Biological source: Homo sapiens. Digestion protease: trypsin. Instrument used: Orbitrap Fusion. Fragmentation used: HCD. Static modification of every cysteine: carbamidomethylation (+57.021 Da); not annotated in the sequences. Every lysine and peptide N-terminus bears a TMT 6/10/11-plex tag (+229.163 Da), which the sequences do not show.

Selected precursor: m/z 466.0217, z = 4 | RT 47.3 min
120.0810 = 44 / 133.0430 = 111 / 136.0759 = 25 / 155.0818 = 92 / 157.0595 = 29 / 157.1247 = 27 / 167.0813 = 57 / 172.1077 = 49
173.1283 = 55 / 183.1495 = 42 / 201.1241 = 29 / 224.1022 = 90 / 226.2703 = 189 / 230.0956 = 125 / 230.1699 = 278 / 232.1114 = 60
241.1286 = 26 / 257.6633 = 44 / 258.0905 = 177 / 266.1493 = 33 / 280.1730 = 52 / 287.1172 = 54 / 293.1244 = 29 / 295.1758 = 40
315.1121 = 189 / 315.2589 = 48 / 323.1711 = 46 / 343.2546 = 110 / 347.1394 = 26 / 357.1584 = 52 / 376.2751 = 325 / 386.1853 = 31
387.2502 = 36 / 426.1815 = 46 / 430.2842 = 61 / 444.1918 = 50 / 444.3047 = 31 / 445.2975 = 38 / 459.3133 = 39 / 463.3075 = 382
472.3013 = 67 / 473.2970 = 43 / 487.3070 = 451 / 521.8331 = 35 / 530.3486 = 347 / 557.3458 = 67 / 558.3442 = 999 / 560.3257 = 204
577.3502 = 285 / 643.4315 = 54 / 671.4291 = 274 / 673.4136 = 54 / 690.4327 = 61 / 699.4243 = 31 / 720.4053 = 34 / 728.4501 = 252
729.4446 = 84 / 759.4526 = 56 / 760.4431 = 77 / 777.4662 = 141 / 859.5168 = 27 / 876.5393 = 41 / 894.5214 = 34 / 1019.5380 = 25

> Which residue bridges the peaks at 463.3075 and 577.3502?
The difference is 114.0427, which corresponds to asparagine (N), residue mass 114.0429.

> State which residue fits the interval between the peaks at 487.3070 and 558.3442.
Peak-to-peak difference 71.0372; matches alanine (A), residue mass 71.0371.

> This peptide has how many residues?
The peptide is 14 residues long.

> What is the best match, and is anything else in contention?
ISGAIGPCVSLNSK
Assignment confidence: confident

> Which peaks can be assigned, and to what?
* 376.2751 = y1
* 463.3075 = y2
* 577.3502 = y3
* 690.4327 = y4
* 777.4662 = y5
* 876.5393 = y6
* 343.2546 = b1
* 430.2842 = b2
* 487.3070 = b3
* 558.3442 = b4
* 671.4291 = b5
* 728.4501 = b6
* 445.2975 = y2-H2O
* 560.3257 = y3-NH3
* 280.1730 = y3-H2O++
* 673.4136 = y4-NH3
* 759.4526 = y5-H2O
* 760.4431 = y5-NH3
* 1019.5380 = y7-NH3
* 315.2589 = a1
* 459.3133 = a3
* 530.3486 = a4
* 643.4315 = a5
* 155.0818 = int(GP)
* 173.1283 = int(SL-CO)
* 201.1241 = int(SL)
* 230.0956 = int(PC-CO)
* 258.0905 = int(PC)
* 315.1121 = int(GPC)
* 347.1394 = int(CVS)
* 357.1584 = int(PCV)
* 444.1918 = int(PCVS)
* 133.0430 = immonium C(cam)
* 230.1699 = cleaved tag